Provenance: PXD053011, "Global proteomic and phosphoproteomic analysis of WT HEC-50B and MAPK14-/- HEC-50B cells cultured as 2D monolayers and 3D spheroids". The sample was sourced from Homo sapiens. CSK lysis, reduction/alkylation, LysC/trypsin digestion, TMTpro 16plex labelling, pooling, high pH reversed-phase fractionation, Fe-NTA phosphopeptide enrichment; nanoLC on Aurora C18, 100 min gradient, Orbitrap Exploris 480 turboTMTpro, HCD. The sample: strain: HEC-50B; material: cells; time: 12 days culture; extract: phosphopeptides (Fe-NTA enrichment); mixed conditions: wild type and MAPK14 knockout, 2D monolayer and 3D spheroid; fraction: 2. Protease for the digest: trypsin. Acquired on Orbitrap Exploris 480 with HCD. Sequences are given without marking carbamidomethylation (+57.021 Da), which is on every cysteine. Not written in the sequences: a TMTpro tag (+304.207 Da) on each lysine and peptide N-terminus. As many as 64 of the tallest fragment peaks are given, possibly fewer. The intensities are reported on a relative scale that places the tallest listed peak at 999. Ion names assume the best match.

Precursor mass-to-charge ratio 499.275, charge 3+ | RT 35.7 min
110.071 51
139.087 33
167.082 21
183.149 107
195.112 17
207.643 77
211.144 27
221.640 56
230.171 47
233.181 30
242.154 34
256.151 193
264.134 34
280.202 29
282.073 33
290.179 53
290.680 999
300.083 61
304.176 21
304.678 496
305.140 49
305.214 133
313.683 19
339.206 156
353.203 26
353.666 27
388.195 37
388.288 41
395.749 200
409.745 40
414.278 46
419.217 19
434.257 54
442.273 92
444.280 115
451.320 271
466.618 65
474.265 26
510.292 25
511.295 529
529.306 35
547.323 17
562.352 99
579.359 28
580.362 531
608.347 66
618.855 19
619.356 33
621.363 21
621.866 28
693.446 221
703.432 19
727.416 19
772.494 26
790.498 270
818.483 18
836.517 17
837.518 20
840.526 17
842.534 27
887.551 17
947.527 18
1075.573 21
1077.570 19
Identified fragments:
imm(H) 110.071
internal-PI-CO 183.149
internal-PP 195.112
internal-PI 211.144
b1(2+) 221.640
b2-H3PO4(2+) 256.151
b3-H3PO4(2+) 304.678
b2(2+) 305.140
whole tag 305.214
b4-H3PO4(2+) 353.203
b3(2+) 353.666
y4(2+) 395.749
b5-H3PO4(2+) 409.745
a1 414.278
b1 442.273
y5(2+) 444.280
y1 451.320
precursor-H3PO4(3+) 466.618
b6-H3PO4(2+) 474.265
b2-H3PO4 511.295
y2-H2O 562.352
y2 580.362
b3-H3PO4 608.347
y3 693.446
y4-H2O 772.494
y4 790.498
b5-H3PO4 818.483
y5 887.551
b6-H3PO4 947.527
ID: HS(ph)PPIEK (confidence 99%)
Calculated monoisotopic mass: 1494.8093 Da
Matched intensity: 64%
Precursor neutral mass: 1494.803 Da
Stretches of unproven order: none